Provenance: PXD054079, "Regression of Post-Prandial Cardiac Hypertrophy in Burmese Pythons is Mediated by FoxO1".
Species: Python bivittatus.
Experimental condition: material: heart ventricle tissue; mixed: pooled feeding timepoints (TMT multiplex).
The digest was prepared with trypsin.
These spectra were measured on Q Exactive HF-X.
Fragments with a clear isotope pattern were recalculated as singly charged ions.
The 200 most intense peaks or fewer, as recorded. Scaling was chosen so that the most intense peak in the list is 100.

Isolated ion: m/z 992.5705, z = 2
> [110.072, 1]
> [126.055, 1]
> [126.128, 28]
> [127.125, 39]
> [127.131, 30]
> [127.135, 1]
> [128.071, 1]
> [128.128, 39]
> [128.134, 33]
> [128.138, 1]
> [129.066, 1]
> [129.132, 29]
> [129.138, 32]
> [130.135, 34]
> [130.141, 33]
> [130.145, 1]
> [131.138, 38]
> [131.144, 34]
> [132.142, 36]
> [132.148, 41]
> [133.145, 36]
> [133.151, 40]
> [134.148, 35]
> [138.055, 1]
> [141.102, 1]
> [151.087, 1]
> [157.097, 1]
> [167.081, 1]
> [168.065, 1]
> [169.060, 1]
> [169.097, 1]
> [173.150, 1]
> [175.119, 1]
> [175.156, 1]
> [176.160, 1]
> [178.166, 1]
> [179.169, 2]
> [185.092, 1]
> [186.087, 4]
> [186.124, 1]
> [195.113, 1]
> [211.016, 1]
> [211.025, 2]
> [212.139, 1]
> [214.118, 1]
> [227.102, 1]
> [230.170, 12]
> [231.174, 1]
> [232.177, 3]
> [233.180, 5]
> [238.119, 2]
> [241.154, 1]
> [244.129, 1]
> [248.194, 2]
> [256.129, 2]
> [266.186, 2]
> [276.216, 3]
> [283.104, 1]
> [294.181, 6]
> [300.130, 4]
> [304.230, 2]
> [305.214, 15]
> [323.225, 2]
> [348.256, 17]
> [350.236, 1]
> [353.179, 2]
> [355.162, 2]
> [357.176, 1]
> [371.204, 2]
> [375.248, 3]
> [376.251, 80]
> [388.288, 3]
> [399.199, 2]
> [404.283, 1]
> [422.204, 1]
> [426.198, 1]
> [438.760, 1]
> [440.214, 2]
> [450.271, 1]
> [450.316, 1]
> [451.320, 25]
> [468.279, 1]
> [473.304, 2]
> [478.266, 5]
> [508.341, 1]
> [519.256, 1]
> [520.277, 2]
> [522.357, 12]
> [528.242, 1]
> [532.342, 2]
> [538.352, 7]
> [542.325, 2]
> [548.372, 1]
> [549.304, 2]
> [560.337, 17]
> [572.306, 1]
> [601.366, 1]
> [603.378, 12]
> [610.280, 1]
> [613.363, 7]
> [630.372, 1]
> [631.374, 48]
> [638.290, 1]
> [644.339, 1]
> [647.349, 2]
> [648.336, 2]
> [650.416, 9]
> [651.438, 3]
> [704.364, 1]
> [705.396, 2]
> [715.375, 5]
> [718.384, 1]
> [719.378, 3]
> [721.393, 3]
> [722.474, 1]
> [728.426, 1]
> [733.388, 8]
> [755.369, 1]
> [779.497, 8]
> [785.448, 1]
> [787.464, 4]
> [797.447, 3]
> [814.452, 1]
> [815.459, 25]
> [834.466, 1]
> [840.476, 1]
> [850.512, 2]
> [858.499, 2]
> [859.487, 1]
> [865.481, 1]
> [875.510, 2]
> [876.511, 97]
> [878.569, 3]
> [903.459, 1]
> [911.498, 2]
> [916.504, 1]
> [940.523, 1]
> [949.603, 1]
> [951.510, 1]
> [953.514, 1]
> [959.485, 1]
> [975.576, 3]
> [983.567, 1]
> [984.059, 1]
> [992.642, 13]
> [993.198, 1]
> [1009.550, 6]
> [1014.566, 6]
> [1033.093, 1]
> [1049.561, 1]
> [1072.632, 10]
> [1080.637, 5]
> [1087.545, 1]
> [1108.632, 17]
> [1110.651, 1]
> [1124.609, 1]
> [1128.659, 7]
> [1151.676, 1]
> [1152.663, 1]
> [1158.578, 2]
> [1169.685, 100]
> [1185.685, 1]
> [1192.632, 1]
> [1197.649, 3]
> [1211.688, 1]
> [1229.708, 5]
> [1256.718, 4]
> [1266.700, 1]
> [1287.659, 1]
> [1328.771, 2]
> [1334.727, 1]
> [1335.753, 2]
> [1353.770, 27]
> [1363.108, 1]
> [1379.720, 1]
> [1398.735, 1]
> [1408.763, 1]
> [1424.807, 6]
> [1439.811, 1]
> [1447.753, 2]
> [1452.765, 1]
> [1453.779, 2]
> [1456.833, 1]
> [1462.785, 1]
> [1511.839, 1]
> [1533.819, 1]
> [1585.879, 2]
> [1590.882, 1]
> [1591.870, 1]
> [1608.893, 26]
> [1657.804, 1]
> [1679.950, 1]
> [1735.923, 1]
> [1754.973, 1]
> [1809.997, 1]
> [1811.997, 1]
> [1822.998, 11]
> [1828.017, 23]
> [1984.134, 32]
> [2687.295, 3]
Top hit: [+304.2071]-APSAPSPPVPEQAK[+304.2071]
Match confidence: high
Lower-ranked matches: none
Elemental formula: C77[13C]14H148N18[15N]4O26
Precursor error: -1.1 ppm
Matched intensity: 82%
Backbone bonds with an ion: 12 of 13
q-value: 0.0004
Protein: Caskin-2-like (LOC103055710, A0A9F2R8P5)
Taxon: Python bivittatus
Neutral mass: 1983.126 Da
Residues the ladder does not order: P10-E11
Peak identities: {"451.320": "y1+", "522.357": "y2+", "650.416": "y3+", "876.511": "y5+", "975.576": "y6+", "1072.632": "y7+", "1169.685": "y8+", "1256.718": "y9+", "1353.770": "y10+", "1424.807": "y11+", "1511.839": "y12+", "1608.893": "y13+", "376.251": "b1+", "473.304": "b2+", "560.337": "b3+", "631.374": "b4+", "728.426": "b5+", "815.459": "b6+", "1108.632": "b9+", "1334.727": "b11+", "1462.785": "b12+", "1533.819": "b13+", "858.499": "y5-H2O+", "859.487": "y5-NH3+", "1151.676": "y8-H2O+", "1152.663": "y8-NH3+", "1335.753": "y10-H2O+", "1590.882": "y13-H2O+", "542.325": "b3-H2O+", "613.363": "b4-H2O+", "797.447": "b6-H2O+", "348.256": "a1+", "532.342": "a3+", "603.378": "a4+", "787.464": "a6+", "1080.637": "a9+", "983.567": "precursor-H2O++", "984.059": "precursor-NH3++", "1984.134": "precursor+", "141.102": "internal AP-CO", "157.097": "internal PS-CO", "167.081": "internal PS-H2O", "169.097": "internal AP", "185.092": "internal PS", "195.113": "internal PP", "227.102": "internal PE", "238.119": "internal PSA-H2O", "256.129": "internal PSA", "294.181": "internal PPV", "353.179": "internal PSAP", "355.162": "internal PEQ", "426.198": "internal PEQA", "440.214": "internal PSAPS", "478.266": "internal PSPPV", "520.277": "internal PPVPE", "648.336": "internal PPVPEQ", "305.214": "cleaved tag", "126.128": "tag reporter", "127.125": "tag reporter", "127.131": "tag reporter", "127.135": "tag reporter", "128.128": "tag reporter", "128.134": "tag reporter", "128.138": "tag reporter", "129.132": "tag reporter", "129.138": "tag reporter", "130.135": "tag reporter", "130.141": "tag reporter", "130.145": "tag reporter", "131.138": "tag reporter", "131.144": "tag reporter", "132.142": "tag reporter", "132.148": "tag reporter", "133.145": "tag reporter", "133.151": "tag reporter", "134.148": "tag reporter"}